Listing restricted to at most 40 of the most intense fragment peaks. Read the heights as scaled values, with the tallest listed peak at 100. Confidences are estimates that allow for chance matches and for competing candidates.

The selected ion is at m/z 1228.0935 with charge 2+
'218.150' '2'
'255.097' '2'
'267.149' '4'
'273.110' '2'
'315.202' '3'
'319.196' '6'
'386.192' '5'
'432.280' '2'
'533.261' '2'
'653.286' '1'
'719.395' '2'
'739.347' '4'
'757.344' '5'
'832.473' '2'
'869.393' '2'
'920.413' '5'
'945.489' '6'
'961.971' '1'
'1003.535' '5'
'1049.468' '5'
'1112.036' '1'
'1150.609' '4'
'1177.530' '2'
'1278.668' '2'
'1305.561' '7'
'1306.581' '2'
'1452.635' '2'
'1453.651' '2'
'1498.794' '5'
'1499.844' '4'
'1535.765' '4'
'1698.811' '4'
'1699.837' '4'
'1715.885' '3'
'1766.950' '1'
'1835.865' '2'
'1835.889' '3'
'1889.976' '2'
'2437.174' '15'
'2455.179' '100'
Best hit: (ac)-TELFSHYEQQFGNLSAEITAK
Assignment confidence: 0.99
Lower-ranked matches: nothing close
PTMs: acetylation on the N-terminus
Elemental formula: C110H163N27O37
Theoretical neutral mass: 2454.1703 Da
Bonds covered: 15 of 20
Protein: Vesicle transport through interaction with t-SNAREs homolog 1A (NEMVEDRAFT_v1g132347, A7SUK0)
Taxon: Nematostella vectensis
Annotation: [(218.150, "y2"), (255.097, "b2-H2O"), (273.110, "b2"), (319.196, "y3"), (386.192, "b3"), (432.280, "y4"), (533.261, "b4"), (653.286, "b10 2+"), (719.395, "y7"), (739.347, "b6-H2O"), (757.344, "b6"), (832.473, "y8"), (920.413, "b7"), (961.971, "y17 2+"), (1003.535, "y10"), (1049.468, "b8"), (1150.609, "y11"), (1177.530, "b9"), (1278.668, "y12"), (1305.561, "b10"), (1452.635, "b11"), (1535.765, "y14"), (1698.811, "y15"), (1835.889, "y16"), (2455.179, "precursor")]

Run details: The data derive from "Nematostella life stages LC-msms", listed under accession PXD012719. Sample: Nematostella vectensis. Proteolysis was carried out with trypsin. Recorded on Q Exactive. Fragment m/z values are singly charged equivalents where a charge could be assigned, and as recorded otherwise.